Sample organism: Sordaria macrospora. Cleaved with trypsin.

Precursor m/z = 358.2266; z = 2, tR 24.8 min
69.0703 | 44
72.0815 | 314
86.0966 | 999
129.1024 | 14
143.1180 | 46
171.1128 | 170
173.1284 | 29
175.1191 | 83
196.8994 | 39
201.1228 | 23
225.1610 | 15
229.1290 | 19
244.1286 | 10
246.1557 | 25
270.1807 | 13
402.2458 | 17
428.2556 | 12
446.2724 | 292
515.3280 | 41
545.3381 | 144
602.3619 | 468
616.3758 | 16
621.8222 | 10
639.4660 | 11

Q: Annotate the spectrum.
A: 175.1191 = y1 +R; 246.1557 = y2 +A; 446.2724 = y4 +SL; 545.3381 = y5 +V; 602.3619 = y6 +G; 171.1128 = b2 +IG; 270.1807 = b3 +V; 229.1290 = y2-17; 143.1180 = a2; 173.1284 = SL-28 internal; 201.1228 = SL internal; 244.1286 = GVS internal; 72.0815 = immonium V; 86.0966 = immonium L/I

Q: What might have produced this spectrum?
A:
1) IGVSLAR (0.99)

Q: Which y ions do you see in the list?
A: y1, y2, y4, y5 and y6.